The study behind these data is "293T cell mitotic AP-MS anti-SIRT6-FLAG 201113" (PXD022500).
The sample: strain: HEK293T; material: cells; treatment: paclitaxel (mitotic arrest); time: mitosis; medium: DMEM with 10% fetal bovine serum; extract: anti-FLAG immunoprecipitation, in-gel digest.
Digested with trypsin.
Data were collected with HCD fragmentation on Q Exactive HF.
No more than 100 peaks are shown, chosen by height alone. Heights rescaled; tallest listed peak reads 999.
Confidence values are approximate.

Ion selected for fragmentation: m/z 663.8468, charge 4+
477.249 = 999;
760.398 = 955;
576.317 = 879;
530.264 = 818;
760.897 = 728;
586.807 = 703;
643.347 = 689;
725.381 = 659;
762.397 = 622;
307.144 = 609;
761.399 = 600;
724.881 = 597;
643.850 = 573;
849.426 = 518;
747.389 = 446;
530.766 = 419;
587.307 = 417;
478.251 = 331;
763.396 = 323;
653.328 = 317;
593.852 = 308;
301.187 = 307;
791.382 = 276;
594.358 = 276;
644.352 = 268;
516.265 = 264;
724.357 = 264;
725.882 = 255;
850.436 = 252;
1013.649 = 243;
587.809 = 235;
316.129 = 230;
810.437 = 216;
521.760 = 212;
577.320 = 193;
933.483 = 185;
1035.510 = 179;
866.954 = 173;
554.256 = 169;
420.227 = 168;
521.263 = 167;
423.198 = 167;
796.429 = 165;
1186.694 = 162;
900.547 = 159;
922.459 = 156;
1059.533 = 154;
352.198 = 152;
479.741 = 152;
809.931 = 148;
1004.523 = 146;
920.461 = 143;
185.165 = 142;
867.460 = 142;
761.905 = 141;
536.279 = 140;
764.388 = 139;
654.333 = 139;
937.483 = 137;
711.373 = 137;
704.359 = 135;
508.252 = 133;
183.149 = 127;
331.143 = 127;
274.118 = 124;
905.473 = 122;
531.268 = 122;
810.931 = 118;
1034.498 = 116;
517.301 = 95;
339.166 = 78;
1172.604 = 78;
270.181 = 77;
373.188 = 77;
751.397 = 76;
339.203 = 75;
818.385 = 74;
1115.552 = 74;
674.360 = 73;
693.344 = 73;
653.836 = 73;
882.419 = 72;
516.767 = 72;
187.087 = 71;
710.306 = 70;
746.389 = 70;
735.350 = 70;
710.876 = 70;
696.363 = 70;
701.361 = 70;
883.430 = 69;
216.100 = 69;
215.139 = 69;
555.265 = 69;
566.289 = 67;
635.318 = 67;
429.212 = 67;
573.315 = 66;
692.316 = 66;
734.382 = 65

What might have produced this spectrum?
ITHSDVAPTHILYAVNASWVGLC[Carbamidomethyl]K (0.99)

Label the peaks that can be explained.
y2 (307.144), y3 (420.227), y4 (477.249), y5 (576.317), y6 (762.397), y7 (849.426), y8 (920.461), b2 (215.139), b3 (352.198), b5 (554.256), b6 (653.328), b7 (724.357), b9 (922.459), b10^2 (530.264), b11 (1172.604), b11^2 (586.807), b12^2 (643.347), b13^2 (724.881), b14^2 (760.398), b15^2 (809.931), b16^2 (866.954), y6-17^2 (373.188), b6-18 (635.318), b10-18^2 (521.263), b14-18^2 (751.397), b18-17^2 (937.483), a7 (696.363), int(VGL) (270.181), int(SW) (274.118), int(GLC[Carbamidomethyl]) (331.143), y4 M+1 (478.251), b10-18^2 M+1 (521.760), b10^2 M+1 (530.766), b10^2 M+2 (531.268), y5 M+1 (577.320), b11^2 M+1 (587.307), b11^2 M+2 (587.809), b12^2 M+1 (643.850), b12^2 M+2 (644.352), b6 M+1 (654.333), b13^2 M+1 (725.381), b13^2 M+2 (725.882), b14^2 M+1 (760.897), b14^2 M+2 (761.399), b14^2 M+3 (761.905), y6 M+1 (763.396), b15^2 M+1 (810.437), y7 M+1 (850.436), b16^2 M+1 (867.460)

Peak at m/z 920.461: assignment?
m/z 920.461 = y8; the last 8 residues (ASWVGLCK), charge 1+.

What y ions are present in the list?
y2, y3, y4, y5, y6, y7 and y8.

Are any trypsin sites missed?
There are none.

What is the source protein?
Polynucleotide 5'-hydroxyl-kinase NOL9 (NOL9, Q5SY16), residues 559 to 582.